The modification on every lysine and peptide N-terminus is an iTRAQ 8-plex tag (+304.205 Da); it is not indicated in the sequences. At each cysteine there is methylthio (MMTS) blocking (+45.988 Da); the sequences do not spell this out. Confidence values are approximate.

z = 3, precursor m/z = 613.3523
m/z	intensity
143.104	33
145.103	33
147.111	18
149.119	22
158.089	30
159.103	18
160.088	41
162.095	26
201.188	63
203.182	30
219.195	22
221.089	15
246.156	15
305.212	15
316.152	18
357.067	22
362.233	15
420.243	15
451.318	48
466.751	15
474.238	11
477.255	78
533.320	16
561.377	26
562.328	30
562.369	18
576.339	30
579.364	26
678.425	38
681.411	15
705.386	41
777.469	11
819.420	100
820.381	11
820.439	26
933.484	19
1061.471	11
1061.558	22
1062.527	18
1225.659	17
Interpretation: GDVENIEVVQK (prob. 99%)
Modified residues: only the fixed ones
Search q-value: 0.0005
Protein match: Leucine-rich PPR motif-containing protein, mitochondrial (LRPPRC, P42704)
Explained peaks:
451.318	y1
681.411	y9(2+)
362.233	b1
477.255	b2
576.339	b3
705.386	b4
819.420	b5
1061.558	b7

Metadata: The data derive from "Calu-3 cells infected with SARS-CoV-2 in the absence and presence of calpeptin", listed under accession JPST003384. The biological material was derived from Homo sapiens. Conditions of this sample: strain: Calu-3; material: cells. For digestion, trypsin was used. Instrument for these spectra: TripleTOF 5600.